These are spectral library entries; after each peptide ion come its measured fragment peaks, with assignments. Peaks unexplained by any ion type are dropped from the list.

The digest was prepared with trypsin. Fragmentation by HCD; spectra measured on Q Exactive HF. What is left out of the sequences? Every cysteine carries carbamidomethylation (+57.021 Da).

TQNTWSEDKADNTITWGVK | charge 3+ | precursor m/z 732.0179
#1 (101.071) 3 "Q immonium"
#2 (129.102) 19 "y1-H2O"
#3 (130.086) 10 "y1-NH3"
#4 (147.113) 13 "y1"
#5 (159.091) 5 "W immonium"
#6 (202.117) 3 "a2"
#7 (212.103) 4 "b2-H2O"
#8 (213.087) 5 "b2-NH3"
#9 (216.098) 5 "internal-NT"
#10 (230.114) 100 "b2"
#11 (303.201) 5 "y3"
#12 (327.131) 4 "b3-NH3"
#13 (344.157) 6 "b3"
#14 (489.285) 3 "y4"
#15 (590.332) 13 "y5"
#16 (616.837) 4 "y11(2+)"
#17 (674.348) 5 "y12(2+)"
#18 (703.411) 5 "y6"
#19 (782.390) 17 "y14(2+)"
#20 (804.458) 4 "y7"
#21 (866.917) 4 "y15-NH3(2+)"
#22 (875.428) 20 "y15(2+)"
#23 (925.953) 10 "y16(2+)"
#24 (973.958) 3 "y17-H2O(2+)"
#25 (974.465) 6 "y17-NH3(2+)"
#26 (982.969) 36 "y17(2+)"
#27 (1033.525) 6 "y9"
#28 (1104.574) 11 "y10"
Confidence: confident, 99%